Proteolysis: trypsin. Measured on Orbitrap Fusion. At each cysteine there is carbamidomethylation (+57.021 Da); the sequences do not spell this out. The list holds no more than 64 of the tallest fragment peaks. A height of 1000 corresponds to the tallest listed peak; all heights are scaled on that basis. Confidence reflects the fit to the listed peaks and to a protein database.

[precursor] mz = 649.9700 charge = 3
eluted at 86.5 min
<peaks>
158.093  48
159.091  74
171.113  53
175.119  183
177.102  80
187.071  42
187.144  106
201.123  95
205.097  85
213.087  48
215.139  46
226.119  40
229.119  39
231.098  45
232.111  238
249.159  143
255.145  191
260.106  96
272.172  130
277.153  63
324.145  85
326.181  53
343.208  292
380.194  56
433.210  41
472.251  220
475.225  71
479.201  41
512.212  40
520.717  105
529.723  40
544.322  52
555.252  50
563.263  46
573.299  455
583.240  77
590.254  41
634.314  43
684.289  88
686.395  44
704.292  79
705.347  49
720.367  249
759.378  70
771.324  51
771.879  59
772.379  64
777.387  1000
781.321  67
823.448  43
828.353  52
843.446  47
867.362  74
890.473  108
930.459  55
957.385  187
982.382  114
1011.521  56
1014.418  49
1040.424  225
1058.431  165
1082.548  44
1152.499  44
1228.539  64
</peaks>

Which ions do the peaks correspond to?
175.119 y1, 272.172 y2, 343.208 y3, 472.251 y4, 573.299 y5, 720.367 y6, 777.387 y7, 890.473 y8, 260.106 b2, 583.240 b4, 684.289 b5, 771.324 b6, 957.385 b8, 479.201 b8 2+, 1058.431 b9, 529.723 b9 2+, 1228.539 b11, 158.093 y1-NH3, 255.145 y2-NH3, 326.181 y3-NH3, 759.378 y7-H2O, 380.194 y7-H2O 2+, 1040.424 b9-H2O, 520.717 b9-H2O 2+, 232.111 a2, 555.252 a4, 171.113 internal LG, 177.102 internal GF-CO, 187.071 internal GE, 187.144 internal TL-CO, 205.097 internal GF, 213.087 internal ET-H2O, 215.139 internal TL, 231.098 internal ET, 324.145 internal WH, 159.091 immonium W

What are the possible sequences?
CVWHTSGETLGFTEAPR
Match probability: 99%
Likely interfering peptide: IYEPTDFAGMHAAGAVAAR, charge 3, m/z 649.98; its peaks: 277.153 b2, 544.322 y6, 686.395 y8, 823.448 y9, 1011.521 y11, 1082.548 y12